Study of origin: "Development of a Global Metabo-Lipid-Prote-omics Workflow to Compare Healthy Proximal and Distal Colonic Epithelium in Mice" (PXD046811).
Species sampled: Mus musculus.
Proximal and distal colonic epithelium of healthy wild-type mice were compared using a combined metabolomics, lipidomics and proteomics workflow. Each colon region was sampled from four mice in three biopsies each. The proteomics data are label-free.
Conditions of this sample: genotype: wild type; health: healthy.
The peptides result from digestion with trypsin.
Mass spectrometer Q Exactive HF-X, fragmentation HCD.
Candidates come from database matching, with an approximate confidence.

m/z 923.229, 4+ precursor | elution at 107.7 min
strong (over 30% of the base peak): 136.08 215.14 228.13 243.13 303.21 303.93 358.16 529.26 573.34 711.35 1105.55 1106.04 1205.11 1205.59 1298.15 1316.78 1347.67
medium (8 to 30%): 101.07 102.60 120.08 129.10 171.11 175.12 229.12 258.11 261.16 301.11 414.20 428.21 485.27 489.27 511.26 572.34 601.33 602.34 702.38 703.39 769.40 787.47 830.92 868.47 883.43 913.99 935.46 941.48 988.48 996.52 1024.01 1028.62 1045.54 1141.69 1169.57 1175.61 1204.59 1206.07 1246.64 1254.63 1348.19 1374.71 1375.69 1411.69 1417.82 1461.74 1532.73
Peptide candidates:
1. LEIGQDLVQVSVAQYADTVKPEFYLNSYTN(deam)KR, 70%
2. LEIGQDLVQVSVAQYADTVKPEFYLN(deam)SYTNKR, 25%
Protein: Collagen alpha-3(VI) chain (Col6a3, E9PWQ3); Protein's organism: Mus musculus
What each peak is (best match): 243.13 is b2, 1298.15 is y22++, 1205.11 is y20++, 215.14 is a2, 1105.55 is y18++, 136.08 is Imm-Y, 303.21 is y2, 1347.67 is b24++, 988.48 is y16++, 1024.01 is y17++, 996.52 is b9, 101.07 is Imm-Q, 175.12 is y1, 1532.73 is y12, 1169.57 is y19++, 414.20 is int IGQD, 1411.69 is y24++, 120.08 is Imm-F, 1254.63 is y21++, 769.40 is b7, 868.47 is b8, 301.11 is int GQD, 883.43 is y7, 830.92 is y13++, 941.48 is y24+++, 428.21 is int EIGQ